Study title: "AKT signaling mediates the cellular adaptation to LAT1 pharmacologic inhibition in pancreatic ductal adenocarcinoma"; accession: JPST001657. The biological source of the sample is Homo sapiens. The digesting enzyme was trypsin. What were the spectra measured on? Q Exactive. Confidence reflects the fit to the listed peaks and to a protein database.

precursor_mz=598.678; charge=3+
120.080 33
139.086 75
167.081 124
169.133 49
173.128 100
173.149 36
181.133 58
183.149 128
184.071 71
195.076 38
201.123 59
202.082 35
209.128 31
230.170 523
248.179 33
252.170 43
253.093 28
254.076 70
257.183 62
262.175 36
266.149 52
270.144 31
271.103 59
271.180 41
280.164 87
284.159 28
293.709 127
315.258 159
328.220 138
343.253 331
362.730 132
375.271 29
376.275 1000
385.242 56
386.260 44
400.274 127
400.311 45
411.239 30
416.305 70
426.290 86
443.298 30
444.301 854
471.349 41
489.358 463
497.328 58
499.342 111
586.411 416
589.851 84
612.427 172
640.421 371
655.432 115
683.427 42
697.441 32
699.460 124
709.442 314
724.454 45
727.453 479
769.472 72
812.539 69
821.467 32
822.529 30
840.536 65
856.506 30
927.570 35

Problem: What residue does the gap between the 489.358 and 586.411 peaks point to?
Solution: A difference of 97.053 is observed; it matches proline (P), residue mass 97.053.

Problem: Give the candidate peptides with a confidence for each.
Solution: (+229.16)-LTPVSLSNS(+79.97)PIK(+229.16)
Confidence in the match: 99%

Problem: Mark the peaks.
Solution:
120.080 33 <?>
139.086 75 <?>
167.081 124 <?>
169.133 49 <?>
173.128 100 <int SL-28>
173.149 36 <?>
181.133 58 <?>
183.149 128 <?>
184.071 71 <int SN-18>
195.076 38 <?>
201.123 59 <int SL>
202.082 35 <int SN>
209.128 31 <?>
230.170 523 <tag ion>
248.179 33 <?>
252.170 43 <?>
253.093 28 <?>
254.076 70 <?>
257.183 62 <?>
262.175 36 <?>
266.149 52 <int PVS-18>
270.144 31 <?>
271.103 59 <?>
271.180 41 <?>
280.164 87 <?>
284.159 28 <int PVS>
293.709 127 <y3^2>
315.258 159 <a1>
328.220 138 <y4-98^2>
343.253 331 <b1>
362.730 132 <?>
375.271 29 <?>
376.275 1000 <y1>
385.242 56 <y5-98^2>
386.260 44 <?>
400.274 127 <?>
400.311 45 <?>
411.239 30 <?>
416.305 70 <a2>
426.290 86 <b2-18>
443.298 30 <?>
444.301 854 <b2>
471.349 41 <y2-18>
489.358 463 <y2>
497.328 58 <?>
499.342 111 <?>
586.411 416 <y3>
589.851 84 <?>
612.427 172 <a4>
640.421 371 <b4>
655.432 115 <y4-98>
683.427 42 <?>
697.441 32 <?>
699.460 124 <a5>
709.442 314 <b5-18>
724.454 45 <?>
727.453 479 <b5>
769.472 72 <y5-98>
812.539 69 <a6>
821.467 32 <?>
822.529 30 <b6-18>
840.536 65 <b6>
856.506 30 <y6-98>
927.570 35 <b7>

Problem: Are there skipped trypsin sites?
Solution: Count: 0.

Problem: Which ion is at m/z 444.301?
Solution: m/z 444.301 is labelled b2, which refers to the first 2 residues (LT), charge 1+.

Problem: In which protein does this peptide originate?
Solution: Transcriptional regulator ATRX (ATRX, P46100), residues 590 to 601.

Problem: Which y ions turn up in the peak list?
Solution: y1, y2 and y3.